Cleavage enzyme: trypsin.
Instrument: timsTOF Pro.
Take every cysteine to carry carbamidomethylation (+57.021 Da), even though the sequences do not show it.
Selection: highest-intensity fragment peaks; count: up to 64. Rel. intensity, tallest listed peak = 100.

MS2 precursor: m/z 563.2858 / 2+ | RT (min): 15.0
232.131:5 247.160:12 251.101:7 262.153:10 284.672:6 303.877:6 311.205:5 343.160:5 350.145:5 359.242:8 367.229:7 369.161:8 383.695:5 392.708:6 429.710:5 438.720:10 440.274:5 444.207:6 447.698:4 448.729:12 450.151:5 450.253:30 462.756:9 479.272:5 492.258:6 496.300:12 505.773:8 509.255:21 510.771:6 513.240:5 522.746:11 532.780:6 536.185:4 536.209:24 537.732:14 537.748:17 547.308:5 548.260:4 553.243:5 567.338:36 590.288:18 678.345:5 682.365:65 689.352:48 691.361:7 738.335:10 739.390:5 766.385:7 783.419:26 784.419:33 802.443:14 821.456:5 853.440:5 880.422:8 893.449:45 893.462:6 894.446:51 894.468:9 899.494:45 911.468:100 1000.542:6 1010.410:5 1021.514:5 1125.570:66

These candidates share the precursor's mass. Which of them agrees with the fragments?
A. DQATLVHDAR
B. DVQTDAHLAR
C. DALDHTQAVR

Option B. Per candidate, the matched b and y ions number 2 for A, 10 for B and 1 for C.

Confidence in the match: 0.99
Assigned peaks: y3 +LAR 359.242 | y4 +H 496.300 | y5 +A 567.338 | y6 +D 682.365 | y7 +T 783.419 | y8 +Q 911.468 | y9++ +V 505.773 | b3 +DVQ 343.160 | b4 +T 444.207 | b8 880.422 | y4-NH3 479.272 | y7-NH3 766.385 | y7-NH3++ 383.695 | y8-H2O 893.462 | y8-NH3 894.446 | p 1125.570